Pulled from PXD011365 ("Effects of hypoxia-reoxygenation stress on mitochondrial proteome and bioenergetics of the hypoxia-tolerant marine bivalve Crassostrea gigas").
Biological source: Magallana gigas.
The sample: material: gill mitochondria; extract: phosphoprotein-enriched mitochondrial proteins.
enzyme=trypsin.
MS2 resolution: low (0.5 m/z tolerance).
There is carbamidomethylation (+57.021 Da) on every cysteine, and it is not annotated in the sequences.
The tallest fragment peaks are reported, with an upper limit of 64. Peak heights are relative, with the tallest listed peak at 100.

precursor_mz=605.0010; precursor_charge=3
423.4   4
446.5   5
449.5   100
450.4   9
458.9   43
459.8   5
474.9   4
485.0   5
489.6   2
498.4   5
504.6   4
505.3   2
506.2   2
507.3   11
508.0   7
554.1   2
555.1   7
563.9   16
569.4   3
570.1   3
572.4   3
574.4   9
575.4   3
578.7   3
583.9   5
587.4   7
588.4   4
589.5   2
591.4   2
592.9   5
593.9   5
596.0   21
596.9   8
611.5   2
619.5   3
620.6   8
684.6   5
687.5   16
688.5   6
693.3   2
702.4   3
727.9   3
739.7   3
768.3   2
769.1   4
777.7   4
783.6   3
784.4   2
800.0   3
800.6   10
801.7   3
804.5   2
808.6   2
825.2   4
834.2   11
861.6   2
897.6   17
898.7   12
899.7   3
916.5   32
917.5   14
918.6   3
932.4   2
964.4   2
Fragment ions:
- 574.4: y5
- 687.5: y6 +I
- 800.6: y7 +I
- 897.6: y8 +P
- 449.5: y8++
- 800.0: y14++
- 916.5: b8
- 458.9: b8++
- 507.3: b9++ +P
- 563.9: b10++ +I
- 834.2: b15++
- 575.4: y5 isotope
- 688.5: y6 isotope
- 801.7: y7 isotope
- 898.7: y8 isotope
- 917.5: b8 isotope
Possible identities:
  TLRPM(+15.99)DDAPIIQSVIK 99%
Modifications: oxidation on M5; Calculated monoisotopic mass: 1811.9815 Da; Intensity explained: 60%; Bond coverage: 6 of 15; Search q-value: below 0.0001; Neutral mass: 1811.981 Da